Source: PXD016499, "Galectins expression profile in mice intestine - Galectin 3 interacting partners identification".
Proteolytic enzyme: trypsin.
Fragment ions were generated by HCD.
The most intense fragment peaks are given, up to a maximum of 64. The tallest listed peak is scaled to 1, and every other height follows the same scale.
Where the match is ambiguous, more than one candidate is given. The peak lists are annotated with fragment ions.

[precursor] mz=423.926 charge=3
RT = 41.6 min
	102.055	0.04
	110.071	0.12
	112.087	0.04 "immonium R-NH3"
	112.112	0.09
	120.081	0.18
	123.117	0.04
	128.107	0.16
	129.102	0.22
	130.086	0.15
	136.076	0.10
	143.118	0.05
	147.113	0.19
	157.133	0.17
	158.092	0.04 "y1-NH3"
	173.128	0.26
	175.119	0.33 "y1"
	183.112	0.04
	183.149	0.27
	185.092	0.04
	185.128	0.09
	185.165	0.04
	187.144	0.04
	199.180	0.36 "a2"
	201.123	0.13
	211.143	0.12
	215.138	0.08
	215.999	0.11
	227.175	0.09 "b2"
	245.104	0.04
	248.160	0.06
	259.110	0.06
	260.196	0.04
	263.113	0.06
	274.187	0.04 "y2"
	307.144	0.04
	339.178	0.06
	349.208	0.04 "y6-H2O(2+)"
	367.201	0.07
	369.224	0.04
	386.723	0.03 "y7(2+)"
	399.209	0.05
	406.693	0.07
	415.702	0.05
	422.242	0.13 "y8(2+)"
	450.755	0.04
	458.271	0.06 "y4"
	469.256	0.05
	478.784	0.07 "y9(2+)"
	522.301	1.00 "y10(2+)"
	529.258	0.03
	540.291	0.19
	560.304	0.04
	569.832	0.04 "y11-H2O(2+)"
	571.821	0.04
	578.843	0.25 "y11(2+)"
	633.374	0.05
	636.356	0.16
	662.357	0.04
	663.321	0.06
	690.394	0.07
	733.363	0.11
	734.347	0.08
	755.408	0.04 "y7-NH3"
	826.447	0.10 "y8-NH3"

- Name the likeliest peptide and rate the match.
  LLSIAGTRPSVR [99%]

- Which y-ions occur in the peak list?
  y1, y2, y4, y7, y8, y9, y10 and y11.